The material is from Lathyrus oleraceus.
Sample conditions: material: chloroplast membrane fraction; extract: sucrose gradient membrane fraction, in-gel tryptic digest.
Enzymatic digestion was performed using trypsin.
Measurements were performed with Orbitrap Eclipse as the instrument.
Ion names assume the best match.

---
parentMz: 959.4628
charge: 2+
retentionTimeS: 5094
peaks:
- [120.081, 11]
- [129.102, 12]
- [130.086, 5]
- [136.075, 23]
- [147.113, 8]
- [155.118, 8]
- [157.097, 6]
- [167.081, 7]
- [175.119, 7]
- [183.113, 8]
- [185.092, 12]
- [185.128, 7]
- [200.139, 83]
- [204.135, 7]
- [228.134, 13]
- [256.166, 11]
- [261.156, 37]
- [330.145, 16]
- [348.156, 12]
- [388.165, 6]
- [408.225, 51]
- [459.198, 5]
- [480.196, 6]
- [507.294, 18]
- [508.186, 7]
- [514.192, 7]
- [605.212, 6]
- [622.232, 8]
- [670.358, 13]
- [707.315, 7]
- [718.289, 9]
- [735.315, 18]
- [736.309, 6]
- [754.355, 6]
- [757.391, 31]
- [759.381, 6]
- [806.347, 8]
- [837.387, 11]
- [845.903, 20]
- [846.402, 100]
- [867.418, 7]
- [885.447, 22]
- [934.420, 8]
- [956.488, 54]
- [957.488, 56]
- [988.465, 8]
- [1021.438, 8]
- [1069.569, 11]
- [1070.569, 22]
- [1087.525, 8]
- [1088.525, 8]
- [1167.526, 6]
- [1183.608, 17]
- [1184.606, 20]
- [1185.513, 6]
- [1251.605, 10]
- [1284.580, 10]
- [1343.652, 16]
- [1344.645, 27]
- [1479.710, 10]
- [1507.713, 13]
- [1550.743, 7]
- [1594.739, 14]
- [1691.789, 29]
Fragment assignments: {"y1": 147.113, "y2": 204.135, "y3": 261.156, "y4": 408.225, "y5": 507.294, "y6": 670.358, "y7": 757.391, "y8": 885.447, "y9": 956.488, "y10": 1069.569, "y11": 1183.608, "y12": 1343.652, "y15 2+": 845.903, "b2": 228.134, "b6": 735.315, "y1-H2O": 129.102, "y1-NH3": 130.086, "y15-NH3 2+": 837.387, "b6-NH3": 718.289, "a2": 200.139, "PS-CO internal": 157.097, "PS-H2O internal": 167.081, "PS internal": 185.092, "LA internal": 185.128, "PSY-H2O internal": 330.145, "PSY internal": 348.156, "C[Carbamidomethyl]NL internal": 388.165, "PSYC[Carbamidomethyl] internal": 508.186, "PSYC[Carbamidomethyl]N internal": 622.232, "immonium F": 120.081, "immonium Y": 136.075, "y9 isotope": 957.488, "y11 isotope": 1184.606}
Proposed peptide: NIPSYC[Carbamidomethyl]NLAQSYVFGGK - 99%
Precursor error: +1.0 ppm | Share of listed intensity explained: 62% | Backbone bonds with an ion: 13 of 16 | Organism: Pisum sativum | Observed mass: 1916.911 Da